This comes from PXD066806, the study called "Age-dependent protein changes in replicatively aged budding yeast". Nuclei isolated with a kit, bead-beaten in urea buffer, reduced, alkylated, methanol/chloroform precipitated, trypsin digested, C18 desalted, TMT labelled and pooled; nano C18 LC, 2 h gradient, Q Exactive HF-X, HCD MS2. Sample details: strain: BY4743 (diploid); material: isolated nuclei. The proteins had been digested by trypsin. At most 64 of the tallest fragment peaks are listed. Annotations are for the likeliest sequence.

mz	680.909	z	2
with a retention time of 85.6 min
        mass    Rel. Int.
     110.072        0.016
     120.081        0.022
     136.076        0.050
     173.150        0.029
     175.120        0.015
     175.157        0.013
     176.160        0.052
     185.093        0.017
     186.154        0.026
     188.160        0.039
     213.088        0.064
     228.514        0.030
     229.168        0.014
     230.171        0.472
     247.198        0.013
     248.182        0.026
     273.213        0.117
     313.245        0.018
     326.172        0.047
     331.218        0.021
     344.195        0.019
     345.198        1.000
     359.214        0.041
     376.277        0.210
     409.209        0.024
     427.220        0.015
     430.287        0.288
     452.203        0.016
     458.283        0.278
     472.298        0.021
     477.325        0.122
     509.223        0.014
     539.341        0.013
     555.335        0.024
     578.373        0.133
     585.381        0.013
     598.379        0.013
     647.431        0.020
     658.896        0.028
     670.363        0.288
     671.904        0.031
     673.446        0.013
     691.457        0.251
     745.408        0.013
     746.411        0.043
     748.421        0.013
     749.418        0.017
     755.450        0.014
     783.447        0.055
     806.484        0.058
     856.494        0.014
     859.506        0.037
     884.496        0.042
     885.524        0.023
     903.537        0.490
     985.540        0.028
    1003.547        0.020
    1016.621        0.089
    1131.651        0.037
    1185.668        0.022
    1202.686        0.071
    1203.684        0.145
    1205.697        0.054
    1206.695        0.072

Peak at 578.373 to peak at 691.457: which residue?
The spacing of 113.084 matches leucine or isoleucine (L/I), whose residue mass is 113.084.

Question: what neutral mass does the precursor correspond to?
1359.803 Da [(m/z − 1.00728) × 2].

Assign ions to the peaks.
y1	376.277
y2	477.325
y3	578.373
y4	691.457
y5	806.484
y6	903.537
y7	1016.621
b1	345.198
b2	458.283
b3	555.335
b4	670.363
b5	783.447
b6	884.496
b7	985.540
y4-H2O	673.446
y6-H2O	885.524
a2	430.287
a5	755.450
precursor-H2O^2+	671.904
PD-CO internal	185.093
PD internal	213.088
IPD internal	326.172
PDLT internal	427.220
tag ion	230.171

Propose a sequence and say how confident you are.
- [TMT6plex]-DIPDLTTK[TMT6plex] (0.99)

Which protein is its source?
Mitochondrial hydrolase YKR070W (YKR070W, P36151), residues 146 to 153.

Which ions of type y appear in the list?
y1, y2, y3, y4, y5, y6 and y7.

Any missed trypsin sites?
No, none.